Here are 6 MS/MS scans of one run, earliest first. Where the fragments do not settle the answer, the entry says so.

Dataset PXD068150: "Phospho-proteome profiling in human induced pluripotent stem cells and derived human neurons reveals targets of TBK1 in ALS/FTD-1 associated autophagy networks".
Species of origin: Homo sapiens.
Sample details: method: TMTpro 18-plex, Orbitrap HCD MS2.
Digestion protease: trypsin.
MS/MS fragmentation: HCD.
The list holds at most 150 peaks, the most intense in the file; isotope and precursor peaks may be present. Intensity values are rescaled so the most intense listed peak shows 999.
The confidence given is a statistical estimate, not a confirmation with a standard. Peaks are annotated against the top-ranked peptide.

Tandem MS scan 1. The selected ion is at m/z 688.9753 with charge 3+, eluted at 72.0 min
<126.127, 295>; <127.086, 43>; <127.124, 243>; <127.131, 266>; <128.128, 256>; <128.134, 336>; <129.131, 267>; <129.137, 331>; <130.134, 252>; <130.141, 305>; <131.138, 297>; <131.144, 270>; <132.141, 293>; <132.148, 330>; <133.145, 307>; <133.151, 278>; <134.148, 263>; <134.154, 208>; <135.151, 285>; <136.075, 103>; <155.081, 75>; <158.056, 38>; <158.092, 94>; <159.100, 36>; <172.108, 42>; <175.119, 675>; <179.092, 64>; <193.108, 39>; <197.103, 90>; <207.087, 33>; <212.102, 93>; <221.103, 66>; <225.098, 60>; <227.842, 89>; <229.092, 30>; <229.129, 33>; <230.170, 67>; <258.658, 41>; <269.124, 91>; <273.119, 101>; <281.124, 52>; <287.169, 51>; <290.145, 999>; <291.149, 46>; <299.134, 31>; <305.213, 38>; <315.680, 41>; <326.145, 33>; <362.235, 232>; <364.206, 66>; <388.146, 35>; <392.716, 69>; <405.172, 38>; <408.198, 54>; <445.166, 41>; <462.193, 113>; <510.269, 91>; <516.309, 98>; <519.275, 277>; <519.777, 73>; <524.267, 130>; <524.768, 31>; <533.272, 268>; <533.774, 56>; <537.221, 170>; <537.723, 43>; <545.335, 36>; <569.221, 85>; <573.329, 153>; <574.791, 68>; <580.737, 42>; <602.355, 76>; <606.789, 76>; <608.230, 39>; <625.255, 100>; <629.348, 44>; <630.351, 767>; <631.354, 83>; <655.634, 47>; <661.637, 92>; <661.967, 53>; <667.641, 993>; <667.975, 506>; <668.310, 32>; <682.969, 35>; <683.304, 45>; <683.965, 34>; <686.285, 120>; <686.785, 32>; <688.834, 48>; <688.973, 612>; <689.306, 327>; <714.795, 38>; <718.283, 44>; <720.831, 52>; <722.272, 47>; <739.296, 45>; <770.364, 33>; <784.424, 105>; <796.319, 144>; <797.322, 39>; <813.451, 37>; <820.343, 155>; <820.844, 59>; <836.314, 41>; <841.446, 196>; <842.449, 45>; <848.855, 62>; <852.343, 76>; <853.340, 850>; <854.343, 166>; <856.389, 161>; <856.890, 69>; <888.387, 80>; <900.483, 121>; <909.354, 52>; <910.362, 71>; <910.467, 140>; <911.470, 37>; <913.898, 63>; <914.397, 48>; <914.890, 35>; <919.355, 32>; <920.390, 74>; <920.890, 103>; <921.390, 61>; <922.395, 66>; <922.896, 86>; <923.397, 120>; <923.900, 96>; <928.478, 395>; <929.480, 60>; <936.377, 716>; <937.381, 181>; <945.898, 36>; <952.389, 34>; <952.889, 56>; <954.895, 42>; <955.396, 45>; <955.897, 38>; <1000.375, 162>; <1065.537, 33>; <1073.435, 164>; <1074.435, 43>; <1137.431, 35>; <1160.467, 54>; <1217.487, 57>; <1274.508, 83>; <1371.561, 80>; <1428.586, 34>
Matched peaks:
175.119 y1 +R
290.145 y2 +D
405.172 y3 +D
462.193 y4 +G
625.255 y5 +Y
739.296 y6 +N
796.319 y7 +G
853.340 y8 +G
1000.375 y9 +M[Oxidation]
1137.431 y10 +H
569.221 y10^2+
718.283 y14^2+
852.343 y18^2+
362.235 b1 +[TMTpro]-G
516.309 b3 +PG
573.329 b4 +G
630.351 b5 +G
784.424 b7 +PG
841.446 b8 +G
928.478 b9 +S
1065.537 b10 +H
533.272 b10^2+
606.789 b11^2+ +M[Oxidation]
720.831 b14^2+ +GGN
888.387 b17^2+ +YGD
945.898 b18^2+ +D
158.092 y1-NH3
273.119 y2-NH3
388.146 y3-NH3
445.166 y4-NH3
608.230 y5-NH3
722.272 y6-NH3
836.314 y8-NH3
936.377 y9-CH4SO
1073.435 y10-CH4SO
537.221 y10-CH4SO^2+
1160.467 y11-CH4SO
1217.487 y12-CH4SO
1274.508 y13-CH4SO
1371.561 y14-CH4SO
686.285 y14-CH4SO^2+
1428.586 y15-CH4SO
820.343 y18-CH4SO^2+
910.467 b9-H2O
524.267 b10-H2O^2+
545.335 a4
602.355 a5
813.451 a8
900.483 a9
667.641 precursor-CH4SO^3+
682.969 precursor-H2O^3+
688.973 precursor^3+
127.086 internal PG-CO
155.081 internal PG
197.103 internal SH-CO
207.087 internal SH-H2O
212.102 internal PGG
225.098 internal SH
229.092 internal GGN
269.124 internal PGGG
299.134 internal PGGS
136.075 imm. Y
305.213 intact tag
126.127 reporter
127.124 reporter
127.131 reporter
128.128 reporter
128.134 reporter
129.131 reporter
129.137 reporter
130.134 reporter
130.141 reporter
131.138 reporter
131.144 reporter
132.141 reporter
132.148 reporter
133.145 reporter
133.151 reporter
134.148 reporter
134.154 reporter
135.151 reporter
291.149 y2 M+1
524.768 b10-H2O^2+ M+1
533.774 b10^2+ M+1
537.723 y10-CH4SO^2+ M+1
631.354 b5 M+1
667.975 precursor-CH4SO^3+ M+1
668.310 precursor-CH4SO^3+ M+2
683.304 precursor-H2O^3+ M+1
686.785 y14-CH4SO^2+ M+1
689.306 precursor^3+ M+1
797.322 y7 M+1
820.844 y18-CH4SO^2+ M+1
842.449 b8 M+1
854.343 y8 M+1
911.470 b9-H2O M+1
929.480 b9 M+1
937.381 y9-CH4SO M+1
1074.435 y10-CH4SO M+1
Top candidate: [TMTpro]-GPGGGPGGSHM[Oxidation]GGNYGDDR
Chance of being right: 99%
Chemical formula: C77[13C]7H126N26[15N]2O31S | Precursor mass error: +0.0 ppm | Organism: Homo sapiens

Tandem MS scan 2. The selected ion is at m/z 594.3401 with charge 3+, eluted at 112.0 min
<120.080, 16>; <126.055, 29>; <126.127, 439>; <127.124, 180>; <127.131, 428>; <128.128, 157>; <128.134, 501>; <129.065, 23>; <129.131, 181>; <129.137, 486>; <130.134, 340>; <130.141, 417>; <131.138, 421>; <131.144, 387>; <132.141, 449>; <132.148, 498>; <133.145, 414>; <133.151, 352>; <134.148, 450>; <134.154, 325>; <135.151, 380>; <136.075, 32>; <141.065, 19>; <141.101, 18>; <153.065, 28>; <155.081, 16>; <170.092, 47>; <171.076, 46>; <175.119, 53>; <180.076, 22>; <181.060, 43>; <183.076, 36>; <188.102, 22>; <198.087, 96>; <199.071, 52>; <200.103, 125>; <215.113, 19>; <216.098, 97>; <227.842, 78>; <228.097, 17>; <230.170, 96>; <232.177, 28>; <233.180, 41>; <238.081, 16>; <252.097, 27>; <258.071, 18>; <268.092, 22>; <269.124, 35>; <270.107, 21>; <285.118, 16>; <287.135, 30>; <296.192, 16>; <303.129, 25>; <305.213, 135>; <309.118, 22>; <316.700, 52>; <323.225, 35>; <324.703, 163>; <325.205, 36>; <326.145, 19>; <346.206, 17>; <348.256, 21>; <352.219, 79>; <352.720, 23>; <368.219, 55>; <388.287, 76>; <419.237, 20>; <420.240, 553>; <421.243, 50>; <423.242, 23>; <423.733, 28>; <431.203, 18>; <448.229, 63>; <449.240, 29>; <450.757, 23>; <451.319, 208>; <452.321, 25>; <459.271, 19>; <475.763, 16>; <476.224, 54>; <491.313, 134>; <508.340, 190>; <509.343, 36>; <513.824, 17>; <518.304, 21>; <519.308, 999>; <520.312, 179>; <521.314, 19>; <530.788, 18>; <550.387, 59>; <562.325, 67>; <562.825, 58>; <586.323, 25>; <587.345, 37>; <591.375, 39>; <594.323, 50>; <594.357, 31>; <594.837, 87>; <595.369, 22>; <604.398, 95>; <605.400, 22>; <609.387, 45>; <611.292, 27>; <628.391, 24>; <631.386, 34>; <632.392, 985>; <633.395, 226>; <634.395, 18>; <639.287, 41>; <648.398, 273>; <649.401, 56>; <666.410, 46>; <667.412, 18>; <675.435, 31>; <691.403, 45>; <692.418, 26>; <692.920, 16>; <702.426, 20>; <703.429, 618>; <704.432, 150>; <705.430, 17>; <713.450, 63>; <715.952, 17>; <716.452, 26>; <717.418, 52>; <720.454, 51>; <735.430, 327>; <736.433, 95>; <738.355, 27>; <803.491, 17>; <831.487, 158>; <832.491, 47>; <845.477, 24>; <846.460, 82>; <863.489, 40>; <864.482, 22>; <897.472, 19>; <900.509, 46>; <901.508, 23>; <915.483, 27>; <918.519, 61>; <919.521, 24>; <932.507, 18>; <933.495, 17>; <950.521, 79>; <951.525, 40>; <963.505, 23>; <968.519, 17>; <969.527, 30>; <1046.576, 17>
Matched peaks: no assignments
Top candidate: unidentified

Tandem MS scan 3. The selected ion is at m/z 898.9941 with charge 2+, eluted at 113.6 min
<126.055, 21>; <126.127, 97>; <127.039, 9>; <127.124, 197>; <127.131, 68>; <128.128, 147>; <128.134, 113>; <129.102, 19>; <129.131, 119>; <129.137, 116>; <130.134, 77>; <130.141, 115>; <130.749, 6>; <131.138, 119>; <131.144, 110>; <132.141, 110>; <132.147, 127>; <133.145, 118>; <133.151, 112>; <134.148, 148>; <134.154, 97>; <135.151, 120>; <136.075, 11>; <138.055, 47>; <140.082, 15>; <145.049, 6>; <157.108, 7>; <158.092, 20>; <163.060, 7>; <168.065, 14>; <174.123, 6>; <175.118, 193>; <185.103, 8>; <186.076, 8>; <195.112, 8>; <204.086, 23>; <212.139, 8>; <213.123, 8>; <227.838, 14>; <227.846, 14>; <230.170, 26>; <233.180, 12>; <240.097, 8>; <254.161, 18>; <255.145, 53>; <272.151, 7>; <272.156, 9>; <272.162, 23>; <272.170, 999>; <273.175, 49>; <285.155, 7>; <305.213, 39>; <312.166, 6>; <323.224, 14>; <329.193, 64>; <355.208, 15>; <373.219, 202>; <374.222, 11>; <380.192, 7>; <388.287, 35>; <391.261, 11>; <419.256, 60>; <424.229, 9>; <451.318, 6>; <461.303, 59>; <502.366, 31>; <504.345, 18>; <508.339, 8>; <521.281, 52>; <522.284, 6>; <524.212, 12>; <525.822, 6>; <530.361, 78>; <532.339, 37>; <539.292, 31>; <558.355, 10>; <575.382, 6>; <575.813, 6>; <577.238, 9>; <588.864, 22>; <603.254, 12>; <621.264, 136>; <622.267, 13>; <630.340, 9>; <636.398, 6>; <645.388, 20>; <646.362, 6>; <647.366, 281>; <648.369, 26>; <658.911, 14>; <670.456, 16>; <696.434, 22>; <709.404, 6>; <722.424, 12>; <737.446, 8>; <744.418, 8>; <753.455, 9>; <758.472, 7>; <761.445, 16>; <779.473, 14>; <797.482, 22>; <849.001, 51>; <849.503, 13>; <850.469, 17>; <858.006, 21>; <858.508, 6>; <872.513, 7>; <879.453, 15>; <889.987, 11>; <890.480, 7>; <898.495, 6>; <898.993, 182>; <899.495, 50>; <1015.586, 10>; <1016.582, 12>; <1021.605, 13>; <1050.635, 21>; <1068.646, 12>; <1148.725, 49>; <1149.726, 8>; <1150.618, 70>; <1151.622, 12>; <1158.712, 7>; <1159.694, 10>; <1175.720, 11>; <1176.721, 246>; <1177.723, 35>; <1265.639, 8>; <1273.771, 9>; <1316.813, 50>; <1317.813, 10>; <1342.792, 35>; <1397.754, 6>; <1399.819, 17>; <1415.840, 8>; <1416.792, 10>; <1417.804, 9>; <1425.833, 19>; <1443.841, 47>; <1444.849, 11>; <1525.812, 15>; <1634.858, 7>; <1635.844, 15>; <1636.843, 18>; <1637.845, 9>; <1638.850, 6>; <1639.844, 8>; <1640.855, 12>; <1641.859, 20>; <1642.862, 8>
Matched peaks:
175.118 y1 +R
272.170 y2 +P
373.219 y3 +T
524.212 y4 +C[Trioxidation]
621.264 y5 +P
1150.618 y7 +PK[TMTpro]
575.813 y7^2+
1265.639 y8 +D
419.256 b1 +[TMTpro]-N
532.339 b2 +I
647.366 b3 +D
744.418 b4 +P
1176.721 b5 +K[TMTpro]
588.864 b5^2+
1273.771 b6 +P
1525.812 b8 +C[Trioxidation]T
157.108 y1-H2O
158.092 y1-NH3
254.161 y2-H2O
255.145 y2-NH3
355.208 y3-H2O
603.254 y5-H2O
630.340 b3-NH3
1158.712 b5-H2O
1159.694 b5-NH3
391.261 a1
504.345 a2
1148.725 a5
889.987 precursor-H2O^2+
898.993 precursor^2+
502.366 internal PK[TMTpro]-CO
530.361 internal PK[TMTpro]
645.388 internal DPK[TMTpro]
758.472 internal IDPK[TMTpro]
879.453 internal PK[TMTpro]PC[Trioxidation]T
305.213 intact tag
126.127 reporter
127.124 reporter
127.131 reporter
128.128 reporter
128.134 reporter
129.131 reporter
129.137 reporter
130.134 reporter
130.141 reporter
131.138 reporter
131.144 reporter
132.141 reporter
132.147 reporter
133.145 reporter
133.151 reporter
134.148 reporter
134.154 reporter
135.151 reporter
273.175 y2 M+1
374.222 y3 M+1
622.267 y5 M+1
648.369 b3 M+1
899.495 precursor^2+ M+1
1149.726 a5 M+1
1151.622 y7 M+1
1177.723 b5 M+1
Top candidate: [TMTpro]-NIDPK[TMTpro]PC[Trioxidation]TPR
Chance of being right: 90%
Chemical formula: C64[13C]14H131N17[15N]4O24S | Precursor mass error: -0.6 ppm | Organism: Homo sapiens

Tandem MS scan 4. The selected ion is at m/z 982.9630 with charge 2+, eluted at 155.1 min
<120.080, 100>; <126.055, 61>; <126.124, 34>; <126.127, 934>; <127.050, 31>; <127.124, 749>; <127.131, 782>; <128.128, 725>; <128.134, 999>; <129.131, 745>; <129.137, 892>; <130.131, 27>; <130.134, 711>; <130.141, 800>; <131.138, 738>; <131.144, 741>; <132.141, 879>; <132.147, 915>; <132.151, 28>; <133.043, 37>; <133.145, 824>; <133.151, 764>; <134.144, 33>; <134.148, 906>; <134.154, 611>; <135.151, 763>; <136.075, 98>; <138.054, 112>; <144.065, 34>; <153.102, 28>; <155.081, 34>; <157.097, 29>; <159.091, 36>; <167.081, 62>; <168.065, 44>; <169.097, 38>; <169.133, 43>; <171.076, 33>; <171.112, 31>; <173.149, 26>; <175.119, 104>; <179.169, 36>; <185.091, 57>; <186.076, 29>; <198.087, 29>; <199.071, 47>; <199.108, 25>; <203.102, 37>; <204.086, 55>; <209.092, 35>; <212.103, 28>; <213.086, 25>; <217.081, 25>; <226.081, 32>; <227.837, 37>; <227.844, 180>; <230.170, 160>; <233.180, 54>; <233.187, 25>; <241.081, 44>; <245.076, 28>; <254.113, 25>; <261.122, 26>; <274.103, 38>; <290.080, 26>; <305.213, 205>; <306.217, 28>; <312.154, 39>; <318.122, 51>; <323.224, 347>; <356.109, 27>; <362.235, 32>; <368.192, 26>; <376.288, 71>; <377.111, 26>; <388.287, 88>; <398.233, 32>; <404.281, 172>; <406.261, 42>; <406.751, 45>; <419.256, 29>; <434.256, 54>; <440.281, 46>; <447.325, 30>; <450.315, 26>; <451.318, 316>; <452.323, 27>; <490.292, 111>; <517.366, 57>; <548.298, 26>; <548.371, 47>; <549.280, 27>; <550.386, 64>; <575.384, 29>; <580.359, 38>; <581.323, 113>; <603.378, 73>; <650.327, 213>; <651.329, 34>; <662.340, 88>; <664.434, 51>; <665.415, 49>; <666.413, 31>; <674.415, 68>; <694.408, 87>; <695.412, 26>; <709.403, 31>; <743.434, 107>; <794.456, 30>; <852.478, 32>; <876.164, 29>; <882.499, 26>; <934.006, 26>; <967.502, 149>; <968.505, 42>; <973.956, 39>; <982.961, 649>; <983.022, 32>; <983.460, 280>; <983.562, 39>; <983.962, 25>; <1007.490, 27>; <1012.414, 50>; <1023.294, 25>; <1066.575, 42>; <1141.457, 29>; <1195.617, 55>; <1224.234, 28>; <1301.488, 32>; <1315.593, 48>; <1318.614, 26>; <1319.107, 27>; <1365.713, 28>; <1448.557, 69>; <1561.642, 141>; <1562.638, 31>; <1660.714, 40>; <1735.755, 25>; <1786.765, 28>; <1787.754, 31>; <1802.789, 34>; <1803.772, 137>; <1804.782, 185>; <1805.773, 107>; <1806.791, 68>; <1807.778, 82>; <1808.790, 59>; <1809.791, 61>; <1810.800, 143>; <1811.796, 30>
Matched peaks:
175.119 y1 +R
549.280 y4 +LTC[Carbamidomethyl]
650.327 y5 +T
1012.414 y8 +SC[Carbamidomethyl]D
1141.457 y9 +E
1301.488 y10 +C[Carbamidomethyl]
1448.557 y11 +F
1561.642 y12 +L
404.281 b1 +[TMTpro]-V
517.366 b2 +L
664.434 b3 +F
1315.593 b8
318.122 y2-NH3
376.288 a1
973.956 precursor-H2O^2+
982.961 precursor^2+
120.080 imm. F
133.043 imm. C(cam)
305.213 intact tag
126.124 reporter
126.127 reporter
127.124 reporter
127.131 reporter
128.128 reporter
128.134 reporter
129.131 reporter
129.137 reporter
130.131 reporter
130.134 reporter
130.141 reporter
131.138 reporter
131.144 reporter
132.141 reporter
132.147 reporter
132.151 reporter
133.145 reporter
133.151 reporter
134.144 reporter
134.148 reporter
134.154 reporter
135.151 reporter
306.217 intact tag M+1
651.329 y5 M+1
983.460 precursor^2+ M+1
983.962 precursor^2+ M+2
1562.638 y12 M+1
Top candidate: [TMTpro]-VLFC[Carbamidomethyl]ESC[Carbamidomethyl]DTLTC[Carbamidomethyl]R
Chance of being right: 99%
Chemical formula: C75[13C]7H134N20[15N]2O27S3 | Precursor mass error: -0.6 ppm | Organism: Homo sapiens

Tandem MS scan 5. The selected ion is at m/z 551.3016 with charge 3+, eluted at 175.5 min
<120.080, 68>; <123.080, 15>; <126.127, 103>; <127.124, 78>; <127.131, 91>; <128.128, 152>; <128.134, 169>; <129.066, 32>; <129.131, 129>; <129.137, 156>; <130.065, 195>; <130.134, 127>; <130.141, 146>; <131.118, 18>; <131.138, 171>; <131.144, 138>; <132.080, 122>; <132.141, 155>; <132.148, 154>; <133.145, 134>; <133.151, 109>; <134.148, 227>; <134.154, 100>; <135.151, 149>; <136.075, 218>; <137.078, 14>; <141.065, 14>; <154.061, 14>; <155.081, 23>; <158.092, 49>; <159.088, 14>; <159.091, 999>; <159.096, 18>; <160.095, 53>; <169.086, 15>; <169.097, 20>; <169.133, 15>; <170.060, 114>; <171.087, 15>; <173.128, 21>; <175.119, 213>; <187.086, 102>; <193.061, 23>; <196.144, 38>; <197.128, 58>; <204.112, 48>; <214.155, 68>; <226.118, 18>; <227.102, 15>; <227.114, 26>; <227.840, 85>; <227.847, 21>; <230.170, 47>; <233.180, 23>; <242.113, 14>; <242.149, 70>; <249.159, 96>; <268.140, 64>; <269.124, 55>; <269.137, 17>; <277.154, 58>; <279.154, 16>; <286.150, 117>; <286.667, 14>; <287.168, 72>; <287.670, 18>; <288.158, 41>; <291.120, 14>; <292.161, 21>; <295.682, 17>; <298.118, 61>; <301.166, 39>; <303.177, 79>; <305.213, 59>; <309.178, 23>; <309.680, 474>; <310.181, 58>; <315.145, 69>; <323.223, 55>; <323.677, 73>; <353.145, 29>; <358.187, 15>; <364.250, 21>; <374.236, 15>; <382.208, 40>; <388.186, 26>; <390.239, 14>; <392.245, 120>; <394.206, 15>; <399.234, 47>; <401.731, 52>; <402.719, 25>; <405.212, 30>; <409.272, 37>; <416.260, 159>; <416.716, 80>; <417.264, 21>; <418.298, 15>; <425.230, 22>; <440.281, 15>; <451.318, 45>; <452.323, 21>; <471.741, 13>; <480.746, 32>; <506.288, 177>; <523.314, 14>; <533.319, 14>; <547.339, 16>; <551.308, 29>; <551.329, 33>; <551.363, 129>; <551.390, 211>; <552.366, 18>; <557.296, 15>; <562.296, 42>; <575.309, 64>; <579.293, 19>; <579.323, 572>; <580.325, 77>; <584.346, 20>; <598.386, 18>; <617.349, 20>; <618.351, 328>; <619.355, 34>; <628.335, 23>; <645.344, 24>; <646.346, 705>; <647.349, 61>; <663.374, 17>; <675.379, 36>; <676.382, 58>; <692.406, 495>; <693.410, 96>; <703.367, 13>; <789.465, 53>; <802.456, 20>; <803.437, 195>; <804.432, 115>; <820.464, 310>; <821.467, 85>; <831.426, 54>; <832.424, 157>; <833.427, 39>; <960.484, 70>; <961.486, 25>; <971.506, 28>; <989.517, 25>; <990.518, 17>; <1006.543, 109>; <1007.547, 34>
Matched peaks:
175.119 y1 +R
303.177 y2 +Q
416.260 y3 +L
579.323 y4 +Y
692.406 y5 +I
820.464 y6 +Q
1006.543 y7 +W
392.245 b1 +[TMTpro]-S
506.288 b2 +N
575.309 b3 +S[Dehydrated]
646.346 b4 +A
832.424 b5 +W
960.484 b6 +Q
158.092 y1-NH3
286.150 y2-NH3
399.234 y3-NH3
562.296 y4-NH3
675.379 y5-NH3
803.437 y6-NH3
989.517 y7-NH3
557.296 b3-H2O
628.335 b4-H2O
364.250 a1
618.351 a4
804.432 a5
141.065 internal S[Dehydrated]A
214.155 internal QI-CO
242.149 internal QI
249.159 internal IY-CO
277.154 internal IY
315.145 internal WQ
390.239 internal IYL
405.212 internal QIY
136.075 imm. Y
159.091 imm. W
305.213 intact tag
126.127 reporter
127.124 reporter
127.131 reporter
128.128 reporter
128.134 reporter
129.131 reporter
129.137 reporter
130.134 reporter
130.141 reporter
131.138 reporter
131.144 reporter
132.141 reporter
132.148 reporter
133.145 reporter
133.151 reporter
134.148 reporter
134.154 reporter
135.151 reporter
137.078 imm. Y M+1
160.095 imm. W M+1
417.264 y3 M+1
580.325 y4 M+1
619.355 a4 M+1
647.349 b4 M+1
693.410 y5 M+1
821.467 y6 M+1
833.427 b5 M+1
961.486 b6 M+1
990.518 y7-NH3 M+1
1007.547 y7 M+1
Top candidate: [TMTpro]-SNS[Dehydrated]AWQIYLQR
Chance of being right: 90%
Chemical formula: C69[13C]7H115N19[15N]2O20 | Precursor mass error: +1.6 ppm | Organism: Homo sapiens

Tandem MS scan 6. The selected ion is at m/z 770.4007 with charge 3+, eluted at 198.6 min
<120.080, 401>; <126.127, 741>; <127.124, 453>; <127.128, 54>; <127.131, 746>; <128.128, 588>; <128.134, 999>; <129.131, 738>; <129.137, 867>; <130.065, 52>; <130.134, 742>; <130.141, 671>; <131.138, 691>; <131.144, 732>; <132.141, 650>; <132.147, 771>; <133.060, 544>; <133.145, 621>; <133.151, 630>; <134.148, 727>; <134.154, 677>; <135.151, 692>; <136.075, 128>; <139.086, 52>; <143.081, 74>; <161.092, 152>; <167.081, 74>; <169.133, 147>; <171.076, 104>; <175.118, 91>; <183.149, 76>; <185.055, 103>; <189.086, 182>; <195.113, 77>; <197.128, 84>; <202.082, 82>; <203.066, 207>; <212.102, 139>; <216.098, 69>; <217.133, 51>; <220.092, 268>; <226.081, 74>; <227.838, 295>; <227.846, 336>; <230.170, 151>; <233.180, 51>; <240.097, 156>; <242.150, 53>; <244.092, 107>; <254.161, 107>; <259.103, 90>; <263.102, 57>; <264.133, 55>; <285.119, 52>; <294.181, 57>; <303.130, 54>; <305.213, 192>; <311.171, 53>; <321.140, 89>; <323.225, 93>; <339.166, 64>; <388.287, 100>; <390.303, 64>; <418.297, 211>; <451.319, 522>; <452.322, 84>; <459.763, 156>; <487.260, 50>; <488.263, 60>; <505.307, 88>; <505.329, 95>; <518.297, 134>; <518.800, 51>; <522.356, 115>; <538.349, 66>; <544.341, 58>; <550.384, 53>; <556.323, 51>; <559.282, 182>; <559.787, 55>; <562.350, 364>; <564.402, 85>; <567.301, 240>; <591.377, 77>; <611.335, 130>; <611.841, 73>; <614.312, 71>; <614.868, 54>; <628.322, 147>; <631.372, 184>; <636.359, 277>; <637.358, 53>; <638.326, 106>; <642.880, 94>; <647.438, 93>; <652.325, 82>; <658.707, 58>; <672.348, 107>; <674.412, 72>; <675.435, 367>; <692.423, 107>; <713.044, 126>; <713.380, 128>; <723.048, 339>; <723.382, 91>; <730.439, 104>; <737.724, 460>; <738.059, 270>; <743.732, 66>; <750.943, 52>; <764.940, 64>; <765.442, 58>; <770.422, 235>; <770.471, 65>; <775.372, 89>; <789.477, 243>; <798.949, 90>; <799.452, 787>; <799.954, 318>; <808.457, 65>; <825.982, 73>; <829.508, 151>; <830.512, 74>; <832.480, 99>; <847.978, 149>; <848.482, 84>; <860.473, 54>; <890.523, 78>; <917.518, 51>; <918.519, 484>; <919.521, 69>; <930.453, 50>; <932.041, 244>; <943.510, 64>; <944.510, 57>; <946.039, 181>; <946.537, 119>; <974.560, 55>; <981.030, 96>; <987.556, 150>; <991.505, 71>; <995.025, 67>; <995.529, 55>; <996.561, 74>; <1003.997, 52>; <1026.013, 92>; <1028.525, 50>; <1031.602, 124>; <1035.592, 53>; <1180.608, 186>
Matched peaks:
220.092 y2 +SN
321.140 y3 +T
614.312 y6 +PPV
418.297 b1 +[TMTpro]-L
505.329 b2 +S
562.350 b3 +G
675.435 b4 +I
789.477 b5 +N
918.519 b6 +E
1031.602 b7 +I
642.880 b9^2+ +PR
764.940 b11^2+ +PF
995.025 b15^2+
202.082 y2-H2O
203.066 y2-NH3
303.130 y3-H2O
1180.608 y11-H3PO4
544.341 b3-H2O
799.452 b12-H3PO4^2+
847.978 b13-H3PO4^2+
946.039 b15-H3PO4^2+
996.561 b16-H3PO4^2+
390.303 a1
647.438 a4
890.523 a6
294.181 internal PPV
120.080 imm. F
305.213 intact tag
126.127 reporter
127.124 reporter
127.128 reporter
127.131 reporter
128.128 reporter
128.134 reporter
129.131 reporter
129.137 reporter
130.134 reporter
130.141 reporter
131.138 reporter
131.144 reporter
132.141 reporter
132.147 reporter
133.145 reporter
133.151 reporter
134.148 reporter
134.154 reporter
135.151 reporter
765.442 b11^2+ M+1
799.954 b12-H3PO4^2+ M+1
848.482 b13-H3PO4^2+ M+1
919.521 b6 M+1
946.537 b15-H3PO4^2+ M+1
995.529 b15^2+ M+1
Top candidate: [TMTpro]-LSGINEIPRPFS[Phospho]PPVTSN
Chance of being right: 99%
Chemical formula: C94[13C]7H163N24[15N]2O33P | Precursor mass error: +0.6 ppm | Organism: Homo sapiens